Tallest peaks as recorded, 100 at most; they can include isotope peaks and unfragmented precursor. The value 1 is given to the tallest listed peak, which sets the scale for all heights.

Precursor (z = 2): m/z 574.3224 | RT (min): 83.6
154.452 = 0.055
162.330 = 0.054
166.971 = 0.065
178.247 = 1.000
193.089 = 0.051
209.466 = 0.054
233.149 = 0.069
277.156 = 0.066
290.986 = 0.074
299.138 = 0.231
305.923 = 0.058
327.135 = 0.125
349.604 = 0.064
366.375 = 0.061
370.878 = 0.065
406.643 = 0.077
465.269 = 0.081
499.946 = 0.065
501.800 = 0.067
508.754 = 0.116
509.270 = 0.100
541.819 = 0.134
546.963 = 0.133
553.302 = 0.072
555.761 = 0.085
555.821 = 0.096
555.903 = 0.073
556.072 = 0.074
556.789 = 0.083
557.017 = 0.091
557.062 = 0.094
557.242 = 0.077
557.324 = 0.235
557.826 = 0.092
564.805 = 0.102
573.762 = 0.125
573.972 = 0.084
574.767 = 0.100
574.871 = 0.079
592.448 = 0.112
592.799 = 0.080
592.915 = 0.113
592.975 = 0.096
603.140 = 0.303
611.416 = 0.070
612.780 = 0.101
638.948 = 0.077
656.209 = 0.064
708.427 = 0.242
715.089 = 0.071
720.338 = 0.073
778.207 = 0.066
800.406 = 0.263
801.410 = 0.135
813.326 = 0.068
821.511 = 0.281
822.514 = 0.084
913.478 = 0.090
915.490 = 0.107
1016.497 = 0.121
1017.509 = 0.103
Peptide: YYISFLKTL (prob. 90%)
Monoisotopic mass: 1146.6325 Da | Matched intensity: 16% | Bonds covered: 3 of 8 | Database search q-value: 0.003 | Source protein: Protein CLEC16A (CLEC16A, Q2KHT3) | Location: 141-149 | Taxon: Homo sapiens | Precursor neutral mass: 1146.630 Da
Annotation: 233.15 [y2+] | 299.14 [a2+] | 327.14 [b2+] | 708.43 [y6+] | 821.51 [y7+] | 822.51 [y7+ iso1] | 915.49 [b7+]

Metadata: The origin of the sample is Homo sapiens. The workflow contained no protease digestion step. The data were collected using CID fragmentation.